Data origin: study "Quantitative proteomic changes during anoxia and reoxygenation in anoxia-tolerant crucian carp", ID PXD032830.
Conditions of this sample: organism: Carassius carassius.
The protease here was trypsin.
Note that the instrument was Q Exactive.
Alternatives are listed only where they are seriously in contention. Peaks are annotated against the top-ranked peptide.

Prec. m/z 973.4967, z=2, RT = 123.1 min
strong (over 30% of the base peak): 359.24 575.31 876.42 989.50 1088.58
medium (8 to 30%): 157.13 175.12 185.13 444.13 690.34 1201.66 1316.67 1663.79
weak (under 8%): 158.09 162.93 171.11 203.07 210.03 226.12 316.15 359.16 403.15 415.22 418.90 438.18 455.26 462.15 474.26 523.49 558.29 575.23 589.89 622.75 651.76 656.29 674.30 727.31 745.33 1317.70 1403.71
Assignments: 175.12 y1, 359.24 y3, 474.26 y4, 575.31 y5, 690.34 y6, 876.42 y7, 989.50 y8, 1088.58 y9, 1201.66 y10, 1316.67 y11, 1403.71 y12, 185.13 b2, 745.33 b8, 158.09 y1-NH3, 558.29 y5-NH3, 157.13 a2, 171.11 int(AV), 203.07 int(SD), 316.15 int(SDL), 359.16 int(VGSD), 415.22 int(SDLV)
Possible peptides: {"IAVGSDSDLVIWDTDAIR": "firm"}
Modified residues: none
Chemical formula: C85H136N22O30
Calculated monoisotopic mass: 1944.9793 Da
Mass error: -0.2 ppm
Cleavages seen: 12 of 17
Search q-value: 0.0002
Observed mass: 1944.979 Da